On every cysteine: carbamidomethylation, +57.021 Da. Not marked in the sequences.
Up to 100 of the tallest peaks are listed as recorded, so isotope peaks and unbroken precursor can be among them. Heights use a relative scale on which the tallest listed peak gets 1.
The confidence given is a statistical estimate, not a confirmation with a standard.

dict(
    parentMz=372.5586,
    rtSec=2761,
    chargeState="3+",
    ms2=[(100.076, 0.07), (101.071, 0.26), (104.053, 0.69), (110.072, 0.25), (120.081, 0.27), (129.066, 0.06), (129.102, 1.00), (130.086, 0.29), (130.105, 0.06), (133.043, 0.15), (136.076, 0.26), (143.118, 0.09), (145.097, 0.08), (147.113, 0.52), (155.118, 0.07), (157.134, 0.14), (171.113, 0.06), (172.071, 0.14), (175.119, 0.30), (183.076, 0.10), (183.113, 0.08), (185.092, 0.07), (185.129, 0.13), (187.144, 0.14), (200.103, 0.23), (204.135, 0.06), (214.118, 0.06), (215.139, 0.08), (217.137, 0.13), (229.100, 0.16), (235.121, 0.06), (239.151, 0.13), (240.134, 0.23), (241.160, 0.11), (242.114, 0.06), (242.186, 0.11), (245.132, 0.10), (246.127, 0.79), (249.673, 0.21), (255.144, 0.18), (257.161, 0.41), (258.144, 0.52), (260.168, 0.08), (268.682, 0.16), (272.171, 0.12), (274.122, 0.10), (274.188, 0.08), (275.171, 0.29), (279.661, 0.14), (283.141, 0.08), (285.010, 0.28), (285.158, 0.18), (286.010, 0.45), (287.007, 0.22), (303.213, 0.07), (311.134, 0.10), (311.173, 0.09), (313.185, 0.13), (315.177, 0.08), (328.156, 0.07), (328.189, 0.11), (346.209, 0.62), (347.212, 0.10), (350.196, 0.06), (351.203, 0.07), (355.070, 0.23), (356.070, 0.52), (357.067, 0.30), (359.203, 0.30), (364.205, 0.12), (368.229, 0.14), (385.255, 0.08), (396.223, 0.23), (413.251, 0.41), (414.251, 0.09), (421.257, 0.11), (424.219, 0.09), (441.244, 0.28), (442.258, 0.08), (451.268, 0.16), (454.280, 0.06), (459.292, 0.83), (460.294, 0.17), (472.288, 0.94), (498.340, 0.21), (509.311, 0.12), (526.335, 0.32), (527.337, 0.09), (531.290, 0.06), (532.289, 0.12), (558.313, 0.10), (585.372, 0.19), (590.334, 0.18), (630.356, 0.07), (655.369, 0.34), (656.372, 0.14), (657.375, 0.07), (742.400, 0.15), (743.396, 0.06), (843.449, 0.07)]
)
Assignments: y1 = 147.113 | y2 = 275.171 | y3 = 346.209 | y4 = 459.292 | y5 = 590.334 | b2 = 242.186 | b4 = 413.251 | b5 = 526.335 | y1-18 = 129.102 | y1-17 = 130.086 | y2-18 = 257.161 | y2-17 = 258.144 | b4-17 = 396.223 | b5-17 = 509.311 | a4 = 385.255 | a5 = 498.340 | int. GNI = 285.158 | int. LAQ = 313.185 | immonium Q = 101.071 | immonium M = 104.053 | y1-18 13C = 130.105 | y3 13C = 347.212 | b4 13C = 414.251 | y4 13C = 460.294 | b5 13C = 527.337
Sequences that fit:
#1 LKGNIMLAQK | 99%
Elemental formula: C49H90N14O13S
Bonds covered: 7 of 9
Order taken from the database: L1-K2, G3-N4

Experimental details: The analysed material came from Dreissena rostriformis bugensis. Recorded for this sample: material: digestive gland. Protease: trypsin. Recorded on Q Exactive HF-X.